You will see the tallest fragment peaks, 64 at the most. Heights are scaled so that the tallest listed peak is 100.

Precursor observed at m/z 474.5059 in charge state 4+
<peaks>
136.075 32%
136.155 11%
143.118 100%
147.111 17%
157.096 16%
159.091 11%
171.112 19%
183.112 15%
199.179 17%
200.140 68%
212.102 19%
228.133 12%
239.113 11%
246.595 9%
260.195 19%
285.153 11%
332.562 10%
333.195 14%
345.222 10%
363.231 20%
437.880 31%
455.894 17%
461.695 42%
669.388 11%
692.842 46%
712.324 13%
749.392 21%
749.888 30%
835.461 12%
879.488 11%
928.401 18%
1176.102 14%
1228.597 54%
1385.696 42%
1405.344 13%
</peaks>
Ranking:
#1 GLNIIGVSLDKDAEHWK [highly likely, 90%]
Precursor mass error: -0.2 ppm
Taxon: Flavobacterium johnsoniae
Measured neutral mass: 1893.994 Da
Peak labels: 143.118: a2, 147.111: y1, 159.091: immonium W, 171.112: b2, 285.153: b3, 333.195: y2, 692.842: y12++, 749.392: y13++, 749.888: y13++ iso1, 1228.597: y10

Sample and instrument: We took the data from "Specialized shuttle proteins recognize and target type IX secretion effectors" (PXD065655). Taxonomy: Flavobacterium johnsoniae. The sample: strain: CJ1827 (streptomycin-resistant derivative of ATCC 17061); material: cell lysate; medium: Casitone Yeast Extract (CYE); extract: anti-GFP co-immunoprecipitation after DSSO cross-linking. The enzyme used for digestion was trypsin. Run on Q Exactive Plus. These are deconvoluted peaks, so an ion of higher charge, the precursor included, can appear at its 1+ m/z.